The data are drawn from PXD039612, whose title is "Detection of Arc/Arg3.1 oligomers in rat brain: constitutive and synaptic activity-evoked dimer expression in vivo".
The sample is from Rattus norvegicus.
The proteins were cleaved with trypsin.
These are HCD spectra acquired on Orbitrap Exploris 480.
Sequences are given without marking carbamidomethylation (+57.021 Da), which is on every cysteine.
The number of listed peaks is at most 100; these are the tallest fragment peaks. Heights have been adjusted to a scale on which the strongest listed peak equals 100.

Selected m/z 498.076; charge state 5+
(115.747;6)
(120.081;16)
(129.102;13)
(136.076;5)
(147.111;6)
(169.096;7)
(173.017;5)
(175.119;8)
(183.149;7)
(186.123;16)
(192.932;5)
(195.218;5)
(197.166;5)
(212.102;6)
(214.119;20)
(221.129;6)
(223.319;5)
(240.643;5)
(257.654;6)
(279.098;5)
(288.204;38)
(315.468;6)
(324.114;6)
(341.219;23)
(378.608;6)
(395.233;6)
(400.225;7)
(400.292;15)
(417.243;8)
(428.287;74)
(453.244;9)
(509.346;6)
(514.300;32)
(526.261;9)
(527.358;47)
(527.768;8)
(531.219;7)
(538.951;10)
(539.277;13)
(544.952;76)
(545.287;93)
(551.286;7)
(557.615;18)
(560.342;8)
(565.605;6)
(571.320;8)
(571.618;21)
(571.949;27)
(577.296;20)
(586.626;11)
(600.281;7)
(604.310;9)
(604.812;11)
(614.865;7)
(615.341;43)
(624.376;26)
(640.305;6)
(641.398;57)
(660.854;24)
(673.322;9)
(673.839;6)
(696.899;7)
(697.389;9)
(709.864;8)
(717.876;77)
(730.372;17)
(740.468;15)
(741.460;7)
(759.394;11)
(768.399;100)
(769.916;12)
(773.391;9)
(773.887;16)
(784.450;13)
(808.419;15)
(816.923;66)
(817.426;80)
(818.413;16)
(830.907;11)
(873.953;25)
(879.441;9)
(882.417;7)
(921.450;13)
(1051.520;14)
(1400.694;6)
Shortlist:
* KISVVNVNPTNIRPHSDTPEIR | almost certain, 99%
Modified residues: none; Chemical formula: C107H180N34O34; Monoisotopic mass: 2485.3401 Da; Intensity explained: 68%; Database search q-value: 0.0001; Source protein: non-specific serine/threonine protein kinase (Tnik, A0A0G2K490); Protein's organism: Rattus norvegicus; Residues the ladder does not order: K1-V4, P14-S16
Interpreted peaks:
ion	m/z
y1	175.119
int(VN-CO)	186.123
int(NP)	212.102
int(VN)	214.119
y4^2+	257.654
y2	288.204
y3-NH3	400.225
a4	400.292
y3	417.243
b4	428.287
b5-H2O	509.346
y4	514.300
y9^2+	526.261
b5	527.358
y14^3+	544.952
y14^3+ isotope	545.287
y10^2+	604.310
y10^2+ isotope	604.812
y5	615.341
b6-NH3	624.376
b6	641.398
y11^2+	660.854
y12^2+	717.876
y6	730.372
b7	740.468
y13-H2O^2+	759.394
y13^2+	768.399
y14-NH3^2+	808.419
y14^2+	816.923
y14^2+ isotope	817.426
y15^2+	873.953
y9	1051.520